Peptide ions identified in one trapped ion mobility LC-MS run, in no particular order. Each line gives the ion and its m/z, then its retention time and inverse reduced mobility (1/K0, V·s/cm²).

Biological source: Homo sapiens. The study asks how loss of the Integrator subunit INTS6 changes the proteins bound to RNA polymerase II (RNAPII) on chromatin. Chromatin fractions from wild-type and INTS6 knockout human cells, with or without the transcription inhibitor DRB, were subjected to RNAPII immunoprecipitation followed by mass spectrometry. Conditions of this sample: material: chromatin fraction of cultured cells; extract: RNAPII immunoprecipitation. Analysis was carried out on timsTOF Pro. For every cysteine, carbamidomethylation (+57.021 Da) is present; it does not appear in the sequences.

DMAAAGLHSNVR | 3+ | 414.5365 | 12.9 min | 0.747
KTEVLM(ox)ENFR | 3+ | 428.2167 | 14.9 min | 0.735
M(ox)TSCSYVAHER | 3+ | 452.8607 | 7.6 min | 0.761
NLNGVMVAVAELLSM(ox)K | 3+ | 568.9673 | 42.9 min | 0.869
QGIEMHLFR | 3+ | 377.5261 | 24.6 min | 0.721
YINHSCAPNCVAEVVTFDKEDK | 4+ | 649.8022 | 22.6 min | 0.909
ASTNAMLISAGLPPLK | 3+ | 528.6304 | 34.0 min | 0.845
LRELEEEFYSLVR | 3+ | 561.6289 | 34.5 min | 0.820
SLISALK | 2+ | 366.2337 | 22.7 min | 0.724
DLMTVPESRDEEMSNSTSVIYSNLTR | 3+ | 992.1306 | 32.3 min | 1.011
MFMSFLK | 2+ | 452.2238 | 33.1 min | 0.784
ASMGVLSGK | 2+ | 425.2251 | 14.9 min | 0.759
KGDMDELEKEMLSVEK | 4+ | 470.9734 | 28.5 min | 0.738
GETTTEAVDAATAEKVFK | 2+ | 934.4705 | 23.3 min | 1.148
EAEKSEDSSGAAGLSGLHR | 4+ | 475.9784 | 12.0 min | 0.811
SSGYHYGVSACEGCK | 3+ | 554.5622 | 11.4 min | 0.768
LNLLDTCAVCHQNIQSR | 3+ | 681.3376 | 23.8 min | 0.897
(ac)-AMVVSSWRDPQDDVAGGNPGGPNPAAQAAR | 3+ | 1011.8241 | 31.6 min | 1.098
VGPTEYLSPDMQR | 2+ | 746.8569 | 23.4 min | 0.955
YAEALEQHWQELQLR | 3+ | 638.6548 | 29.2 min | 0.882
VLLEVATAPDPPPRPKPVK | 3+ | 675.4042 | 20.1 min | 0.871
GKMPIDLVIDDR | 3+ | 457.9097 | 28.8 min | 0.727
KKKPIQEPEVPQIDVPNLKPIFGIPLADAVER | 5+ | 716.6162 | 37.3 min | 0.901
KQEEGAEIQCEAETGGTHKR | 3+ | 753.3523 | 8.9 min | 0.929
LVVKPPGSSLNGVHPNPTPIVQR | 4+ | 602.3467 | 21.9 min | 0.982
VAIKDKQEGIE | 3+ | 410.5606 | 10.1 min | 0.743
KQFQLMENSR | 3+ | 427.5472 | 15.0 min | 0.729